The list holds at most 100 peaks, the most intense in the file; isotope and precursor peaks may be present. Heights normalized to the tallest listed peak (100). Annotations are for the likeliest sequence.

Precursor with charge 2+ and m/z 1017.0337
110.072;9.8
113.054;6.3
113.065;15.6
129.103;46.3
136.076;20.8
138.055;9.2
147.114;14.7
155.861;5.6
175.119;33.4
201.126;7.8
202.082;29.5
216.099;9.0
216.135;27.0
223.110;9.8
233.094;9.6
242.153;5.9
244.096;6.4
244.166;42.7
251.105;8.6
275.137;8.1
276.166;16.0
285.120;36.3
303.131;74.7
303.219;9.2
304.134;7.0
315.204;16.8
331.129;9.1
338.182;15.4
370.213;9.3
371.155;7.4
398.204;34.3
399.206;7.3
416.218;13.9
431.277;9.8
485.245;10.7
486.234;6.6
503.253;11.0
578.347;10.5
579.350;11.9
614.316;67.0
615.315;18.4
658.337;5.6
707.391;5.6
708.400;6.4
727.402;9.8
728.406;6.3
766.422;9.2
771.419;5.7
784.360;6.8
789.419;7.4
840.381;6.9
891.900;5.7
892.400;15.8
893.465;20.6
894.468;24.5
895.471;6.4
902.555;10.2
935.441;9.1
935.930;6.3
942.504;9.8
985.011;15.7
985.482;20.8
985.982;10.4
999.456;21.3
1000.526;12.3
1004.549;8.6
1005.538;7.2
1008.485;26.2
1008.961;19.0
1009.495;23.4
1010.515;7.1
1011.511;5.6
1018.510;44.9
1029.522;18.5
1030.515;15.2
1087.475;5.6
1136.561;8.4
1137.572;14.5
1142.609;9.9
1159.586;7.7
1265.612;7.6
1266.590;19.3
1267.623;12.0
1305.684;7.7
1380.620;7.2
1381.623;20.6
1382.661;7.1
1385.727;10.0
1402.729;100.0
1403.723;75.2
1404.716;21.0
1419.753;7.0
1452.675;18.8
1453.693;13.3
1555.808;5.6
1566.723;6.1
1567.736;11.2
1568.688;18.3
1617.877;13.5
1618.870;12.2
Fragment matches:
- 129.10: y1-18
- 136.08: immonium Y
- 147.11: y1
- 201.13: internal IS
- 202.08: b2
- 216.10: internal NT
- 216.14: internal SK
- 244.17: y2
- 275.14: a3
- 285.12: b3-18
- 303.13: b3
- 304.13: b3 13C
- 315.20: y3
- 371.16: internal PSDA
- 398.20: b4-18
- 399.21: b4-18 13C
- 416.22: b4
- 485.25: b5-18
- 503.25: b5
- 614.32: y6
- 615.32: y6 13C
- 727.40: y7
- 728.41: y7 13C
- 942.50: y9
- 1004.55: b9
- 1029.52: y10
- 1142.61: y11
- 1305.68: y12
- 1385.73: y13-17
- 1402.73: y13
- 1403.72: y13 13C
- 1404.72: y13 13C2
- 1419.75: b13
- 1617.88: y15
- 1618.87: y15 13C
Likeliest peptide: SNTISKPYISNTLPSDAPK
Chance of being right: 0.99
Mods: none
Formula: C89H145N23O31
Theoretical neutral mass: 2032.0477 Da
Matched intensity: 51%
Bonds covered: 14 of 18
Organism: Homo sapiens
Measured neutral mass: 2032.053 Da
Order taken from the database: S1-N2, N11-T12, P14-D16

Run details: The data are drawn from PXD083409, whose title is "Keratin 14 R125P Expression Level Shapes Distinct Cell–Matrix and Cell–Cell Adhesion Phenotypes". Source species: Homo sapiens. Proteins were proteolysed with trypsin. The spectra were recorded on Q Exactive HF.